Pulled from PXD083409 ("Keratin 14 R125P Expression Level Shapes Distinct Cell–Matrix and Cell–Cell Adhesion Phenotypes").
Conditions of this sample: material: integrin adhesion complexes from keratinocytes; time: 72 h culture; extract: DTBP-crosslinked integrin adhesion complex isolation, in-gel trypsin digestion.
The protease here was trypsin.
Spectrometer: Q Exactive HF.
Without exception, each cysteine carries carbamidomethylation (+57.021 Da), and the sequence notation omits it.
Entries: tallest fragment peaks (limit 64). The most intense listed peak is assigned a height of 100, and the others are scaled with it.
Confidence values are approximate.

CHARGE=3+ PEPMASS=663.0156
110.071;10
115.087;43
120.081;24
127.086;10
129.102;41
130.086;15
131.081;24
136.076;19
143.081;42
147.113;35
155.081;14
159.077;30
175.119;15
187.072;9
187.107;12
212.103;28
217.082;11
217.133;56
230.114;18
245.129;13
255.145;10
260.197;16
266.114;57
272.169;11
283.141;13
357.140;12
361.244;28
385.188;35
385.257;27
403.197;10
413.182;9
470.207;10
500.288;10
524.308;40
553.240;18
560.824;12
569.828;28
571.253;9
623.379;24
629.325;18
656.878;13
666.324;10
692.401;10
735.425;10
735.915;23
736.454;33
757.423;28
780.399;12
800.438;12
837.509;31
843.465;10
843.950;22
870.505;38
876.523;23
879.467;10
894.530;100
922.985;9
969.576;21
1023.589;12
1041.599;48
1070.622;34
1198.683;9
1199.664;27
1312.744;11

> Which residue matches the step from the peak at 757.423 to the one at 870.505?
The gap comes to 113.082. The residue that fits is leucine or isoleucine (L/I), residue mass 113.084.

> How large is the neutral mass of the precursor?
1986.025 Da, obtained as 3 × (m/z − 1.00728).

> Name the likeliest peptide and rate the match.
AASASESALQ(deam)TVIKEDLPR (secure)

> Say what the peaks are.
a(2) (115.087) | b(2) (143.081) | y(7) (870.505) | y(9) (1070.622) | y(6) (757.423) | b(3)-H2O (212.103) | y(3) (385.257) | y(10) (1199.664) | y(13)(2+) (735.915) | y(15)(2+) (843.950) | y(8) (969.576) | b(3) (230.114) | y(5) (629.325) | y(1) (175.119) | b(4)-H2O (283.141) | y(11)(2+) (656.878) | y(14)(2+) (800.438) | y(11) (1312.744) | y(2) (272.169) | y(16)(2+) (879.467) | y(2)-NH3 (255.145) | y(12)(2+) (692.401) | y(4) (500.288) | y(17)(2+) (922.985)

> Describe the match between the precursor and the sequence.
With a calculated m/z of 663.0163, the error comes to -1.0 ppm.

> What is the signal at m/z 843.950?
m/z 843.950 corresponds to y(15)(2+), i.e. the last 15 residues (SESALQTVIKEDLPR), charge 2+.

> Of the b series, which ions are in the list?
b2 and b3.